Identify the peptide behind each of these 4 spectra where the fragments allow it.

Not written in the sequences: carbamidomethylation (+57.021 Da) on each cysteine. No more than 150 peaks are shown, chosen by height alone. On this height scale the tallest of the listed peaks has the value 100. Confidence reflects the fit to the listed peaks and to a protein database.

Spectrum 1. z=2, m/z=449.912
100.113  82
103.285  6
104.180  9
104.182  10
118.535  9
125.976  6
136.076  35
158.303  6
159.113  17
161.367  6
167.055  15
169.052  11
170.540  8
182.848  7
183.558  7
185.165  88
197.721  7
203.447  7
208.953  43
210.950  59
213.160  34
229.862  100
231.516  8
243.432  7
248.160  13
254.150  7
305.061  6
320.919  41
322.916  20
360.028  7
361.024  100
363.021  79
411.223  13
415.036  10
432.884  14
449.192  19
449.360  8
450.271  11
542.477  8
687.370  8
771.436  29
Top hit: no peptide assigned

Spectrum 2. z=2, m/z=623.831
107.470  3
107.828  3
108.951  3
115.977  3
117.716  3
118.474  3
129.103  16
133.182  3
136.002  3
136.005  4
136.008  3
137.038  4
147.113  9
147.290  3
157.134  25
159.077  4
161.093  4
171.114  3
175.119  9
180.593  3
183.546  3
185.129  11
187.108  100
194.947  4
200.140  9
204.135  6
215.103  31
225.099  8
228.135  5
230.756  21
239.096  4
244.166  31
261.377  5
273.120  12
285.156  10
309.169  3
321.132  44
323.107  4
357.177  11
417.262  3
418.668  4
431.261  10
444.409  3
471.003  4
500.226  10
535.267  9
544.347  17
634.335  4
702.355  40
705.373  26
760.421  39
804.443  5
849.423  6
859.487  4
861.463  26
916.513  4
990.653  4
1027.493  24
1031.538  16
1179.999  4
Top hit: SAGGIGVAVSCIR
Confidence: high
Annotation: 175.12 = y1; 535.27 = y4; 634.34 = y5; 705.37 = y6; 804.44 = y7; 861.46 = y8; 159.08 = b2; 273.12 = b4

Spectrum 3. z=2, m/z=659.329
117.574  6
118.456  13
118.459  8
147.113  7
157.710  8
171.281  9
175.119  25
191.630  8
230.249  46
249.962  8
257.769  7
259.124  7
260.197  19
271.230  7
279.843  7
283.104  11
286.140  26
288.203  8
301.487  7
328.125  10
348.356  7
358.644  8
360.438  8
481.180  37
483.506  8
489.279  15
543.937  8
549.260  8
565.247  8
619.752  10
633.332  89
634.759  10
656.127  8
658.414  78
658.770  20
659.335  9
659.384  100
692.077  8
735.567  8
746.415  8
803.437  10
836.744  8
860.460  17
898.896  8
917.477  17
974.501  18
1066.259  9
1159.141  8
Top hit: no peptide assigned

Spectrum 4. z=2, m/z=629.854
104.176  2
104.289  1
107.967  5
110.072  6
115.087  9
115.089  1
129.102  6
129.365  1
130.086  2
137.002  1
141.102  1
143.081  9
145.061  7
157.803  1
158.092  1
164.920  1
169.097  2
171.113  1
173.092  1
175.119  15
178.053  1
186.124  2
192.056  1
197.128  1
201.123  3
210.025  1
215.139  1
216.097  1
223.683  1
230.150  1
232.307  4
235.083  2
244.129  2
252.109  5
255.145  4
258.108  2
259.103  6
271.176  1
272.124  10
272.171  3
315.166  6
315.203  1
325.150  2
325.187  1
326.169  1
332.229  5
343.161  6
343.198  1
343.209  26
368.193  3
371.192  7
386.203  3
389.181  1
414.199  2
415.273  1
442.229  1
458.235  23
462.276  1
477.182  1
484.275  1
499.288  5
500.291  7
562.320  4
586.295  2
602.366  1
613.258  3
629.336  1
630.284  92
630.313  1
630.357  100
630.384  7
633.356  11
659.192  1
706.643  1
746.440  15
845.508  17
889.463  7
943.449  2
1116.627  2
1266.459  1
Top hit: none found

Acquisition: The specimen is from Mus musculus. The proteins underwent trypsin digestion. Spectra were acquired on Q Exactive HF. Fragment peaks have been charge-reduced to 1+ wherever their charge could be determined.